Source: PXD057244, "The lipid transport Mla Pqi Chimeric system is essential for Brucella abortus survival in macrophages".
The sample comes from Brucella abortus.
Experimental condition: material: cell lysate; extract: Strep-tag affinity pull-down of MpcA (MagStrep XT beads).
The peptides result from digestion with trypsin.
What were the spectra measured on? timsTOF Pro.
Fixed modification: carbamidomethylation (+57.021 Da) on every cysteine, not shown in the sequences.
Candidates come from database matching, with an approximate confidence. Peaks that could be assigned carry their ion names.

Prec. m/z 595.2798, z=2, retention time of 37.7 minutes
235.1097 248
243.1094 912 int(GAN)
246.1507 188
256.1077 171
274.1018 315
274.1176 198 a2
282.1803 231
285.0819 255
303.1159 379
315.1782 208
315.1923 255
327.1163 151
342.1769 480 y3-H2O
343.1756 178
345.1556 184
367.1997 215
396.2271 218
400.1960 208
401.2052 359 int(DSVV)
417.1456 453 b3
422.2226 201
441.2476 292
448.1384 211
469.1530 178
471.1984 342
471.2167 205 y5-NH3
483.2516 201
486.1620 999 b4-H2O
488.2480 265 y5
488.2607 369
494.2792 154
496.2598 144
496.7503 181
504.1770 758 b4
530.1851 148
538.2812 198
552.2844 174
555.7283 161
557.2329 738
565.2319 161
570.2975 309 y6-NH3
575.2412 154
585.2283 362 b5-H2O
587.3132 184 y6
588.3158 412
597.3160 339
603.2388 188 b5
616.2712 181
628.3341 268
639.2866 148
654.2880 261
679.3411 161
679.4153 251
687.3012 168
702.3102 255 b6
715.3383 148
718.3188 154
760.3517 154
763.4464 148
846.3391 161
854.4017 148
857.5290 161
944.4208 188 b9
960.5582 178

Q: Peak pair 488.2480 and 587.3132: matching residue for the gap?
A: Between the peaks lies a gap of 99.0652, matching valine (V), for which the residue mass is 99.0684.

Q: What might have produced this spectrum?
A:
1. DWDSVVGANVQ, secure

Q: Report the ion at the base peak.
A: m/z: 486.1620 | Ion: b4-H2O | Description: the first 4 residues (DWDS), charge 1+ after loss of water

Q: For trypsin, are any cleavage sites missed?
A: None were missed.

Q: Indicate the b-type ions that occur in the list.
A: b3, b4, b5, b6 and b9.